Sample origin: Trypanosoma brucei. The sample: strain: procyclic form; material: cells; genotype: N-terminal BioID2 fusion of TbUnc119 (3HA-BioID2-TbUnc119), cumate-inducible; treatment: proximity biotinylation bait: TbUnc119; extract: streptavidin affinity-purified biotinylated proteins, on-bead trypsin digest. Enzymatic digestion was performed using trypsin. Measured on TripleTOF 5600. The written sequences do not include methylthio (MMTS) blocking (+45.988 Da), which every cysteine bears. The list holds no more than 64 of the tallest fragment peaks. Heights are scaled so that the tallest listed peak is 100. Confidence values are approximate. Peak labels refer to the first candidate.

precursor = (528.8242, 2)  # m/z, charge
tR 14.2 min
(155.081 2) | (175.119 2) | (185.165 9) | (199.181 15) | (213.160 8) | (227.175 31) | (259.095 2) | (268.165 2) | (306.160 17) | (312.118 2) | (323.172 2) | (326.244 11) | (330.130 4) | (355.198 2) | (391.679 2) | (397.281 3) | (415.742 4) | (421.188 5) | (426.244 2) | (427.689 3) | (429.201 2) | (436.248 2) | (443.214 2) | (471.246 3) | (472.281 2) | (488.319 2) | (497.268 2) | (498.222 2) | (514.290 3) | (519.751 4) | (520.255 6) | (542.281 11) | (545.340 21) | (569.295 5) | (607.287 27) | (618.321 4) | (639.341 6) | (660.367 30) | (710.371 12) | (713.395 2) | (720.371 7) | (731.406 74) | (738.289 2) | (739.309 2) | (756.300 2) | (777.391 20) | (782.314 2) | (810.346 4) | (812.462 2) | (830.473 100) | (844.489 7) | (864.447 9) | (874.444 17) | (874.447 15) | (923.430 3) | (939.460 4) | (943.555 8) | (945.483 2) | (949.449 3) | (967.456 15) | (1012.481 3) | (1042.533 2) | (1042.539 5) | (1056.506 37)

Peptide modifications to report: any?
None.

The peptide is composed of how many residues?
9 amino acid residues.

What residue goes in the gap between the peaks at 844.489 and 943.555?
Between the peaks lies a gap of 99.066, matching valine (V), for which the residue mass is 99.068.

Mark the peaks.
175.119 y1 +R
618.321 y5
731.406 y6 +I
844.489 y7 +L
943.555 y8 +V
472.281 y8^2+
213.160 b2 +IV
326.244 b3 +L
713.395 y6-18
185.165 a2

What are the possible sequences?
IVLIEVSQR
Assignment confidence: 95%
Could also be: -

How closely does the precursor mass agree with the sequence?
Expected m/z 528.8242; deviation 0.0 ppm.

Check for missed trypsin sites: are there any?
No missed cleavages.

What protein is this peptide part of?
SUI1 domain-containing protein (Tb11.03.0700, Q387K7), residues 268 to 276.

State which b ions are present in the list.
b2 and b3.